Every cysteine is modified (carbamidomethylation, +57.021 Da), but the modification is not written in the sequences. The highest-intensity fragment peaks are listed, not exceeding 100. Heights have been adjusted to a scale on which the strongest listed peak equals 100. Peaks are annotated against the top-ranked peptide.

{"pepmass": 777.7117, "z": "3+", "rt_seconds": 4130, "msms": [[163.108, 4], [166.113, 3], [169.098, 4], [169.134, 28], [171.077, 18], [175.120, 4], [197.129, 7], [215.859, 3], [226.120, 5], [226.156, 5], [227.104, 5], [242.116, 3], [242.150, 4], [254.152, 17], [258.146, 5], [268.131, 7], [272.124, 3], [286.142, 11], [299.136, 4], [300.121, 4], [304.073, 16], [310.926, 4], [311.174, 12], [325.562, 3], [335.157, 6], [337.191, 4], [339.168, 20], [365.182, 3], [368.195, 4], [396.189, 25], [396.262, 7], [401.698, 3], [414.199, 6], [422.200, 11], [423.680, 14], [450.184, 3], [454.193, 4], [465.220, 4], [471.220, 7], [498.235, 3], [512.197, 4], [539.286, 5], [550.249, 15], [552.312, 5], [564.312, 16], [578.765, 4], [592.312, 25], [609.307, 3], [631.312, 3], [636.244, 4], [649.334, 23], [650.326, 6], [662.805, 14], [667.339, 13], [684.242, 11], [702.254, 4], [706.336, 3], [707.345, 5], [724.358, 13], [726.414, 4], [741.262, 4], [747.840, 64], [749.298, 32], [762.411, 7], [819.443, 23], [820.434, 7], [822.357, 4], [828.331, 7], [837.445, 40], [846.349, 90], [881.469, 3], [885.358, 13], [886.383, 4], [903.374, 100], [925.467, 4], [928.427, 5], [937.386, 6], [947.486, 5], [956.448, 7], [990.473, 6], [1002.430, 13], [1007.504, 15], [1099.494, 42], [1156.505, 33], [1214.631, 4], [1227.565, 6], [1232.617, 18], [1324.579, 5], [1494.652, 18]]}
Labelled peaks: none
Call: unidentified

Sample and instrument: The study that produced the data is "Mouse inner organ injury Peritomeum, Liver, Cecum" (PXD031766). Sample from Mus musculus. Conditions of this sample: strain: C57BL/6J; genotype: wild type; material: peritoneum; site: original labeled patch; treatment: surface matrix labeling with NHS-biotin and distant injury; time: 24 hours post injury; extract: streptavidin pulldown of biotin-labeled matrix. The protein sample was treated with trypsin for digestion. Peptides were fragmented with HCD and the spectra were recorded on Q Exactive HF.